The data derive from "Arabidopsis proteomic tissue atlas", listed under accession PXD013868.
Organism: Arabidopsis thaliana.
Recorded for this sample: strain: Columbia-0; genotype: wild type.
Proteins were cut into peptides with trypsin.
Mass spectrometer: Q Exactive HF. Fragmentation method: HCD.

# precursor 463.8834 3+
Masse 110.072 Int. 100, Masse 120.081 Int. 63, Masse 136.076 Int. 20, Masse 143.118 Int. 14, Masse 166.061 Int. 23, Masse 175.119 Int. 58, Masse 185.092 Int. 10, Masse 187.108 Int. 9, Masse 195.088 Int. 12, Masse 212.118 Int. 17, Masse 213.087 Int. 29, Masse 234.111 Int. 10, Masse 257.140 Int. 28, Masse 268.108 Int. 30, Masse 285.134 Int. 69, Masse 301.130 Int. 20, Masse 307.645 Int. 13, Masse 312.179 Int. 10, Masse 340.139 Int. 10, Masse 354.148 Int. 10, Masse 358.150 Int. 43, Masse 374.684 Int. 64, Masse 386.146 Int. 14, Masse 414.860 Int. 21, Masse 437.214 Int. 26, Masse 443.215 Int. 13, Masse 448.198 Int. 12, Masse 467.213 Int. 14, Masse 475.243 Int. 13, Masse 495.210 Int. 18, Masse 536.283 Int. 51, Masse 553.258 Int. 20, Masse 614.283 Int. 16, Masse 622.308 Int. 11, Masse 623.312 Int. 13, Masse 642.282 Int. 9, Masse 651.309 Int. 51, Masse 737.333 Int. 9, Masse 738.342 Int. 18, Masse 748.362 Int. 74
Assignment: FHYGHPDVFDR
P(correct): 99%
Close rivals: none in contention
Modifications: none
Matched intensity: 78%
Cleavages seen: 9 of 10
Observed mass: 1388.628 Da
Peak labels: 110.072 H immonium, 120.081 F immonium, 136.076 Y immonium, 175.119 y1, 185.092 int PD-CO, 195.088 int GH, 213.087 int PD, 257.140 a2, 285.134 b2, 301.130 int HY, 358.150 int HYG, 374.684 y6++, 414.860 y10+++, 437.214 y3, 443.215 y7++, 448.198 b3, 495.210 int HYGH, 536.283 y4, 553.258 y9++, 614.283 a5, 642.282 b5, 651.309 y5, 748.362 y6